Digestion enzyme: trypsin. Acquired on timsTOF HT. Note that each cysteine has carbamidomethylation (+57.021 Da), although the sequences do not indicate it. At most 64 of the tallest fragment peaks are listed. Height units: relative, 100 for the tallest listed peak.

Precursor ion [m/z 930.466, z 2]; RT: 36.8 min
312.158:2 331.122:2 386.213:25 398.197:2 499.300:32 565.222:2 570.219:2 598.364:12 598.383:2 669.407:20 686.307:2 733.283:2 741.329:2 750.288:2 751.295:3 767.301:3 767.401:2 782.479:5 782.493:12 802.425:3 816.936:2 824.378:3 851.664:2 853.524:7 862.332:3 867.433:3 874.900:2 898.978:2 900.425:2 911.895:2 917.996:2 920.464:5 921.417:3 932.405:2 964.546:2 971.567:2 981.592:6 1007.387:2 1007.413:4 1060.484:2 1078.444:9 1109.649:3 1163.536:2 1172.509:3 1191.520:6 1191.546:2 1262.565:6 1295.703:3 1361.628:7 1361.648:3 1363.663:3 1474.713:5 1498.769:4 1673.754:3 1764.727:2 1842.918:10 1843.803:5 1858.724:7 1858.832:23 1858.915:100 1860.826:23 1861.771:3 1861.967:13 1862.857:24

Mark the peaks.
386.213 is y3, 499.300 is y4, 565.222 is b6, 598.364 is y5, 669.407 is y6, 733.283 is b8-H2O, 751.295 is b8, 782.493 is y7, 853.524 is y8, 862.332 is b9-NH3, 964.546 is y9-NH3, 981.592 is y9, 1007.413 is b10, 1078.444 is b11, 1109.649 is y10, 1163.536 is a12, 1191.520 is b12, 1262.565 is b13, 1295.703 is y12, 1361.628 is b14, 1474.713 is b15

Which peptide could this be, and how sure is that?
AGAYSDGEQQAIAVLPNR (very strong, 99%)

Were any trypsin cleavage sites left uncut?
None present.

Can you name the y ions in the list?
y3, y4, y5, y6, y7, y8, y9, y10 and y12.

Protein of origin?
Alpha-2-macroglobulin domain-containing protein (D1632_08670, A0A3M7LAV8), residues 1336 to 1353 (shared; other genes: 1).

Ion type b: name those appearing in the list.
b6, b8, b10, b11, b12, b13, b14 and b15.